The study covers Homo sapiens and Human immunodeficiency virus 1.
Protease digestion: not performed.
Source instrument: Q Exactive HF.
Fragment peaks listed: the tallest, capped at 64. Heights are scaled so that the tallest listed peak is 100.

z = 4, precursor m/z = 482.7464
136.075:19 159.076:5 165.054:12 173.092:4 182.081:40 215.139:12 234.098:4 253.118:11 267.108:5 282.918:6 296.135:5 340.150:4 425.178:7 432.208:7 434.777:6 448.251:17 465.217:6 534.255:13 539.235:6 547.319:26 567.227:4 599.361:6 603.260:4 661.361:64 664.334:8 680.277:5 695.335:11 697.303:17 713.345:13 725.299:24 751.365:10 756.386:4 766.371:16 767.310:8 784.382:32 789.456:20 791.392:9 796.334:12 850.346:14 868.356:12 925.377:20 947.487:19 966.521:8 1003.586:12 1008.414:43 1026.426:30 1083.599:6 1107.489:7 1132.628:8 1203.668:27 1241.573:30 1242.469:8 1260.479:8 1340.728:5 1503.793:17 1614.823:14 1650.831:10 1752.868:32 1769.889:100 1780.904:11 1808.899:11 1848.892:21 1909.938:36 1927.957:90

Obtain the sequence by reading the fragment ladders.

Taking the precursor at m/z 482.7464 with its charge of 4+, we get a neutral mass of 1926.956 Da.

y-ion series, C-terminus onward, starting at 19.018 (water plus a proton):
y? 448.251: +429.233 = an unread stretch
y? 547.319: +99.068 = V
y? 661.361: +114.042 = N
y? 789.456: +128.095 = K
y? 1003.586: +214.130 = perhaps L/I + T (order unknown)
y? 1132.628: +129.042 = E
y? 1203.668: +71.040 = A
y? 1340.728: +137.060 = H
y? 1503.793: +163.065 = Y
y? 1769.889: +266.096 = perhaps E + H (order unknown)
From the end of the y ladder to the whole peptide (MH+): 158.07 = perhaps A + S, or G + T (order unknown)

b ladder from the N-terminus, baseline proton = 1.007:
b2 159.076: +158.069 = perhaps A + S, or G + T (order unknown)
b3 296.135: +137.059 = H
b4 425.178: +129.043 = E
b6 725.299: +300.121 = perhaps H + Y, or N + W (order unknown)
b7 796.334: +71.035 = A
b8 925.377: +129.043 = E
b9 1026.426: +101.049 = T
b? 1808.899: +782.473 = an unread stretch
MH+ less water exceeds the last b ion by 101.05, corresponding to T

Between the cleavages of b 1026.426 and y 789.456, by the precursor mass: 113.09 = L/I
Between the cleavages of b 1808.899 and y 448.251, by the precursor mass: 328.18 = an unread stretch

Putting the steps together: [158.069 Da]HEYHAETLKNV[328.18 Da]T. This is not a full sequence. Read L as L or I.

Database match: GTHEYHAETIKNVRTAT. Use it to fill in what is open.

GT accounts for the 158.069 gap (calc. 158.069).
RTA accounts for the 328.18 gap (calc. 328.186).
Calculated mass 1926.955 Da; observed 1926.956 Da.

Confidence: firm
Ion assignments:
* 448.25 = y4
* 547.32 = y5
* 661.36 = y6
* 789.46 = y7
* 1003.59 = y9
* 1132.63 = y10
* 1203.67 = y11
* 1340.73 = y12
* 1503.79 = y13
* 1769.89 = y15
* 159.08 = b2
* 296.14 = b3
* 425.18 = b4
* 725.30 = b6
* 796.33 = b7
* 925.38 = b8
* 1026.43 = b9
* 1808.90 = b16
* 173.09 = y2-H2O
* 1614.82 = y14-H2O
* 1752.87 = y15-NH3
* 1008.41 = b9-H2O
* 697.30 = a6
* 1780.90 = a16
* 1927.96 = precursor
* 215.14 = int. TI
* 267.11 = int. HE
* 567.23 = int. HEYH
* 136.08 = Imm-Y
Further peaks fit a co-eluting peptide: SSKEPPSAY, charge 2, m/z 483.23; its peaks: y1 182.08, y2 253.12, y3 340.15, b4 432.21, y5 534.26, b7 713.35, b8 784.38, y7 791.39